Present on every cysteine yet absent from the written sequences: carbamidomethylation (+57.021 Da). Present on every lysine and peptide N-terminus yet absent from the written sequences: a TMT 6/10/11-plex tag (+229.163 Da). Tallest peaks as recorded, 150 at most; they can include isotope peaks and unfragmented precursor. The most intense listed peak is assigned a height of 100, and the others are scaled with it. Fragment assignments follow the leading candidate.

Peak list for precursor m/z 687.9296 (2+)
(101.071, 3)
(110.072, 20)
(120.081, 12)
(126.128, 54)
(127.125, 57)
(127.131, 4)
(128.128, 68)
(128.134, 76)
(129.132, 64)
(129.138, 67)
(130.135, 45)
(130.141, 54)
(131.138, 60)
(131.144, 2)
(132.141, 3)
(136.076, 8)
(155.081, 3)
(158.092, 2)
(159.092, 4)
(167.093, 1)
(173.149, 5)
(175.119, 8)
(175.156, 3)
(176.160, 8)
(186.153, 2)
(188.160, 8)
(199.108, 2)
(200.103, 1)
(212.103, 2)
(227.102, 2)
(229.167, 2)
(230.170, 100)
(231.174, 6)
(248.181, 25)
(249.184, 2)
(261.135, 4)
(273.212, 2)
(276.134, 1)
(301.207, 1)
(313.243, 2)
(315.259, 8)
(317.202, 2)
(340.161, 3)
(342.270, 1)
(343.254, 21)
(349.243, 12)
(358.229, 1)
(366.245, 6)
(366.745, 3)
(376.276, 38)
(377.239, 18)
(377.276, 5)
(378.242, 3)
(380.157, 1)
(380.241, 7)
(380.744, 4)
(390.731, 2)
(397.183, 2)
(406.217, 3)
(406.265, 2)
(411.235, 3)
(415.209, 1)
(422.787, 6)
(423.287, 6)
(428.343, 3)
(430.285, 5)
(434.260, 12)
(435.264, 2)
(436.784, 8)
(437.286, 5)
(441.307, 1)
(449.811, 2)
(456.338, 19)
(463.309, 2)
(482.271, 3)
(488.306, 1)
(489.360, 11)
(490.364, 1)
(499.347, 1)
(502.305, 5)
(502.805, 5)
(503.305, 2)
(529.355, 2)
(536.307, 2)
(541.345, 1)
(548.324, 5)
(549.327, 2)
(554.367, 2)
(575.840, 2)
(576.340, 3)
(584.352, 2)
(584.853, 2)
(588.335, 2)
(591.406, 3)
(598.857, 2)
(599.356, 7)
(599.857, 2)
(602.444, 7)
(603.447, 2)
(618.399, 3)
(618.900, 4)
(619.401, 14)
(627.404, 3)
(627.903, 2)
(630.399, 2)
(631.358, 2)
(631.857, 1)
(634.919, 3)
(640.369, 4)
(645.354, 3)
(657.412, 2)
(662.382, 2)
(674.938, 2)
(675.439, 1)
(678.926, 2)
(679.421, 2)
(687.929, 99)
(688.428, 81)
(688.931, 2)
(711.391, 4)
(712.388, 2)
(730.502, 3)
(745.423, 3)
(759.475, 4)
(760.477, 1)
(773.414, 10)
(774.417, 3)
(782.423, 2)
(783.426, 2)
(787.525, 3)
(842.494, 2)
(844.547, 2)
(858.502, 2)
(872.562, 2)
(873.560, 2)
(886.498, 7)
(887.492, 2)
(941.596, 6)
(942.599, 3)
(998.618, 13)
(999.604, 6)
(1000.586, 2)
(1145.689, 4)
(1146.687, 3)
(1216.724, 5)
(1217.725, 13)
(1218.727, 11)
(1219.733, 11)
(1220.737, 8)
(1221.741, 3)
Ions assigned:
- y1 +K, 376.276
- y2 +L, 489.360
- y3 +L, 602.444
- y4 +Q, 730.502
- y5 +G, 787.525
- y6 +G, 844.547
- y7 +P, 941.596
- y8 +G, 998.618
- b1 +F, 377.239
- b2 +G, 434.260
- b4 +PG, 588.335
- b5 +G, 645.354
- b6 +Q, 773.414
- b7 +L, 886.498
- a1, 349.243
- a2, 406.265
- a6, 745.423
- a7, 858.502
- parent-18^2, 678.926
- parent^2, 687.929
- int. GPG, 212.103
- int. PGGQ, 340.161
- imm(Q), 101.071
- imm(F), 120.081
- cleaved tag, 230.170
- tag reporter, 126.128
- tag reporter, 127.125
- tag reporter, 127.131
- tag reporter, 128.128
- tag reporter, 128.134
- tag reporter, 129.132
- tag reporter, 129.138
- tag reporter, 130.135
- tag reporter, 130.141
- tag reporter, 131.138
- tag reporter, 131.144
- tag reporter iso1, 132.141
- cleaved tag iso1, 231.174
- y1 iso1, 377.276
- b1 iso1, 378.242
- b2 iso1, 435.264
- y2 iso1, 490.364
- y3 iso1, 603.447
- parent-18^2 iso1, 679.421
- parent^2 iso1, 688.428
- parent^2 iso2, 688.931
- b6 iso1, 774.417
- y7 iso1, 942.599
Proposed sequence: FGPGGQLLK
Probability correct: 99%
Could also be: none found
Modified residues: only the fixed ones
Molecular formula: C59[13C]8H109N13[15N]2O15
Mass error: +0.7 ppm
Share of listed intensity explained: 71%
Cleavages seen: 8 of 8
Precursor neutral mass: 1373.845 Da

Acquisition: The sample analysed here came from Mus musculus. Sample details: material: CD4+ T cell blasts; extract: streptavidin affinity purification; mixed: p110δ-AviTag vs control pull-down, unstimulated vs TCR-stimulated. Protease: trypsin. MS/MS on Q Exactive Plus, fragmentation by HCD.